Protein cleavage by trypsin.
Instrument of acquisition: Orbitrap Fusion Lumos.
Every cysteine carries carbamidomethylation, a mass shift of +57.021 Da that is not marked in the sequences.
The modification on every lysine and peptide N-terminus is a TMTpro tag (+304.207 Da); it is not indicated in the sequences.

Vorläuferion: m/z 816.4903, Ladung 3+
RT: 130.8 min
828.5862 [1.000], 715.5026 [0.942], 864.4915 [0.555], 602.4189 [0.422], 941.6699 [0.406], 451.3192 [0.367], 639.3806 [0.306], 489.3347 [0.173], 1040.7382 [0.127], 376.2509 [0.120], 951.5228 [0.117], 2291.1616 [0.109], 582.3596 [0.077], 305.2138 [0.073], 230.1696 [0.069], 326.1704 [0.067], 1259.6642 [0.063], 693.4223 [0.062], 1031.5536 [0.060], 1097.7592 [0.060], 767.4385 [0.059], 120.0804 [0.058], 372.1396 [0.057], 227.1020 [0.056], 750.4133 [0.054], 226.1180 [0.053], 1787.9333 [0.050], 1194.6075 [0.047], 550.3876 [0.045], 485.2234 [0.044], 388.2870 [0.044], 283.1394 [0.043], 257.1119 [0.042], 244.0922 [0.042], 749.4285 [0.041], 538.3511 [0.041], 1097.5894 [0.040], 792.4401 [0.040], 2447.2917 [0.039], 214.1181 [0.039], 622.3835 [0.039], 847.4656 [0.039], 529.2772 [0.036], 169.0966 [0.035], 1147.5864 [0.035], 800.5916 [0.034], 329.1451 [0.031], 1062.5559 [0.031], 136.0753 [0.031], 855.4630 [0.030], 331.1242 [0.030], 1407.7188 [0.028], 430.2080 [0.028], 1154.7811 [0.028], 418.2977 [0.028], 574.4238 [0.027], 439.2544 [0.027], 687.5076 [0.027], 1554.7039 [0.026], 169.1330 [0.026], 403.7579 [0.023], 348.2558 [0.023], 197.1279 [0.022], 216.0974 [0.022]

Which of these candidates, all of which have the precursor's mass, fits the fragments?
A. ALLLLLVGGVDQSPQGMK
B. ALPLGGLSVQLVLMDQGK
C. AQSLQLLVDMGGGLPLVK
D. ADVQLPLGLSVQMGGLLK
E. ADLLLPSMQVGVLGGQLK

(A)
b and y ions matched in the spectrum: 17 for A, 3 for B, 3 for C, 2 for D and 4 for E.

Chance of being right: 99%
Fragment annotation:
828.5862,b5
715.5026,b4
864.4915,y5
602.4189,b3
941.6699,b6
451.3192,y1
639.3806,y3
489.3347,b2
1040.7382,b7
376.2509,b1
951.5228,y6
582.3596,y2
305.2138,intact tag
1097.7592,b8
767.4385,y4
750.4133,y4-NH3
226.1180,int(PQ)
1194.6075,y8
283.1394,int(PQG)
244.0922,int(DQ)
749.4285,y4-H2O
214.1181,int(VGG)
847.4656,y5-NH3
800.5916,a5
329.1451,int(GGVD)
1062.5559,y7-NH3
331.1242,int(DQS)
1407.7188,y11
1154.7811,b9
574.4238,a3
687.5076,a4
348.2558,a1
216.0974,int(QS)